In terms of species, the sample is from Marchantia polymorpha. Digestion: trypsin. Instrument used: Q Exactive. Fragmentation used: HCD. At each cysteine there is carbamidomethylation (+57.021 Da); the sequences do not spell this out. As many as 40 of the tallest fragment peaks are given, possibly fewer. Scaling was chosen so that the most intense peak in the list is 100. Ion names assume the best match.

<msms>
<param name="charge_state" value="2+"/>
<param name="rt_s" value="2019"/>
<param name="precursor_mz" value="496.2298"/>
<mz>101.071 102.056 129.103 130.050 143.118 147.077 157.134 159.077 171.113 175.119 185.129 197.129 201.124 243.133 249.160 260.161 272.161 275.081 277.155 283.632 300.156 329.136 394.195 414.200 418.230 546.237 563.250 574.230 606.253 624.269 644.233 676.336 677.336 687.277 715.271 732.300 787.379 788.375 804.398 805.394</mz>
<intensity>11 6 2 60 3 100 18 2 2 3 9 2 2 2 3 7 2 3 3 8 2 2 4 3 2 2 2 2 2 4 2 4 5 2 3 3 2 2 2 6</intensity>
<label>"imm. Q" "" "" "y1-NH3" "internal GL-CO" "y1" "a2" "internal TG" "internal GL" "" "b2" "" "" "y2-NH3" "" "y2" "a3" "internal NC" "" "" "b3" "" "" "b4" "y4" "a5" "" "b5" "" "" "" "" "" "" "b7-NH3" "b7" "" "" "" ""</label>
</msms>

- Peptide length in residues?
  The peptide is 9 residues long.

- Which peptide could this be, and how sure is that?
  LADNCTGLQ (almost certain, 99%)

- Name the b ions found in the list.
  b2, b3, b4, b5 and b7.